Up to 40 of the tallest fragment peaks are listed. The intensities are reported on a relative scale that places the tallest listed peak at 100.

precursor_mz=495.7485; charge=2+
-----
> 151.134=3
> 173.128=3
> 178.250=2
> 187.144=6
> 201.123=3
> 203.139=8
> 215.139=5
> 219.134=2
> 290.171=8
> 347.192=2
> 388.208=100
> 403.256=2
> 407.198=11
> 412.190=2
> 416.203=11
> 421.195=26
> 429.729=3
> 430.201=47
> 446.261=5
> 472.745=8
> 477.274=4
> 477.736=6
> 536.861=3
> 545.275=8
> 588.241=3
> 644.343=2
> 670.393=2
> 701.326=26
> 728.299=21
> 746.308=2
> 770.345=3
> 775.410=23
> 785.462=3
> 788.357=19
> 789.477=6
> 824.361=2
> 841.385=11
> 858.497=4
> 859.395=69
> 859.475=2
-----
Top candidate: THFSDISAL (prob. 98%)
Modified residues: none; Chemical formula: C44H67N11O15; Calculated mass: 989.4818 Da; Mass error: +0.6 ppm; Share of listed intensity explained: 48%; Species: Homo sapiens
Fragment annotation:
  203.14 y2
  290.17 y3
  403.26 y4
  588.24 b5
  701.33 b6
  788.36 b7
  859.40 b8
  430.20 b8++
  770.35 b7-H2O
  841.39 b8-H2O
  421.20 b8-H2O++
  173.13 internal-IS-CO
  201.12 internal-IS

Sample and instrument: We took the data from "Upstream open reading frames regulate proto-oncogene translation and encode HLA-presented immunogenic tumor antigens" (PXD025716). Species sampled: Homo sapiens. There was no protease digestion in this experiment. The fragments were produced by CID.